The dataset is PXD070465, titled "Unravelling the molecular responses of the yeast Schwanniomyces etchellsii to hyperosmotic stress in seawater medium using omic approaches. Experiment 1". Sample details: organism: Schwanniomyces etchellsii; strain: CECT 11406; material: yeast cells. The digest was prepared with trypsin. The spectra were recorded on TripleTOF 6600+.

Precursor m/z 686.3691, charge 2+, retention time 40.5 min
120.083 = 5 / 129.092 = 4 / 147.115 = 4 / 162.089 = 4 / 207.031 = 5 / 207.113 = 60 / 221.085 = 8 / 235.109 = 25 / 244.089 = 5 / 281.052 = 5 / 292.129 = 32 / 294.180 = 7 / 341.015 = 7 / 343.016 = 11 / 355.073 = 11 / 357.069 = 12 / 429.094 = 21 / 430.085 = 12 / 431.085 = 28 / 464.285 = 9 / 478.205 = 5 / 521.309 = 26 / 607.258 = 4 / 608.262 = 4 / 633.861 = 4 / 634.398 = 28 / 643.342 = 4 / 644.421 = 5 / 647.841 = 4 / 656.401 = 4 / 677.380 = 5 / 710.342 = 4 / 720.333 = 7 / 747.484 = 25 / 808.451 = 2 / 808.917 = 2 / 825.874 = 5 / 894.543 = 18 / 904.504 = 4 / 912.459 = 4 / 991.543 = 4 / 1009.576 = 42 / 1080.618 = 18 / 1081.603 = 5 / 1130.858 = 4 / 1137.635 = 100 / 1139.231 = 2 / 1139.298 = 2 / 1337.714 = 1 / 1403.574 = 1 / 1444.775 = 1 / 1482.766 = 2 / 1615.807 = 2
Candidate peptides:
- SFGADFLLGGLFK [99%]
PTMs: none; Elemental formula: C67H98N14O17; Theoretical neutral mass: 1370.7234 Da; Mass error: +0.2 ppm; Matched intensity: 66%; Bonds covered: 10 of 12; Precursor neutral mass: 1370.724 Da; Order not fixed by the main ion series: S1-F2, G10-L11
Ions assigned:
* 120.083 = immonium F
* 147.115 = y1
* 207.113 = a2
* 235.109 = b2
* 292.129 = b3
* 294.180 = y2
* 464.285 = y4
* 521.309 = y5
* 607.258 = b6-H2O
* 634.398 = y6
* 720.333 = b7-H2O
* 747.484 = y7
* 894.543 = y8
* 991.543 = y9-H2O
* 1009.576 = y9
* 1080.618 = y10
* 1137.635 = y11